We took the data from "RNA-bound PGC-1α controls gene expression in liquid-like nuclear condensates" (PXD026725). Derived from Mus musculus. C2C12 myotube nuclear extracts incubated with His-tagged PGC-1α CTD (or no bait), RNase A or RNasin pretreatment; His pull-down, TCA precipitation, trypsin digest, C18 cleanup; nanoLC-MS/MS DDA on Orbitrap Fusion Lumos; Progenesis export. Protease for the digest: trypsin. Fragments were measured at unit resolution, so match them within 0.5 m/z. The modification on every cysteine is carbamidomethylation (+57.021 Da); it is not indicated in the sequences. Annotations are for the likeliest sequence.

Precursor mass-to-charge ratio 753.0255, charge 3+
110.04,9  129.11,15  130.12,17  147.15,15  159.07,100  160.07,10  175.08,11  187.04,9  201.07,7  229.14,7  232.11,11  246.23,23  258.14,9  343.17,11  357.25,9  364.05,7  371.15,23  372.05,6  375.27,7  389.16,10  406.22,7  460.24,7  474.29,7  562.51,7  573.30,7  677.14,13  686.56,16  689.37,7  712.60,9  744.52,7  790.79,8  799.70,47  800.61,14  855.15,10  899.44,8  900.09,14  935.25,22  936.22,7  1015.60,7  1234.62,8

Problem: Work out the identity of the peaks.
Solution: y1 147.15; y2 246.23; y3 375.27; y4 474.29; y5 573.30; y11 1234.62; y12^2 686.56; y14^2 799.70; y16^2 899.44; y17^2 935.25; b3 389.16; b4 460.24; b15^3 562.51; y1-H2O 129.11; y1-NH3 130.12; y2-NH3 229.14; y3-H2O 357.25; y15-H2O^2 855.15; b3-H2O 371.15; a2 175.08; imm H 110.04; imm W 159.07; b3-H2O+i 372.05

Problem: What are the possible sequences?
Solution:
1. DSWAAEPEHSSKETEVVEVK, very strong, 99%

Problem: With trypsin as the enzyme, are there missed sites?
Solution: The count is 1, after K12.

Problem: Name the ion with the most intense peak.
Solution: m/z 159.07 is identified as imm W, representing the immonium ion of tryptophan.

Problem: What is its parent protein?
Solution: Zinc fingers and homeoboxes protein 2 (Zhx2, Q8C0C0), residues 45 to 64.

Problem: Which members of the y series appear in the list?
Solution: y1, y2, y3, y4, y5, y11, y12, y14, y16 and y17.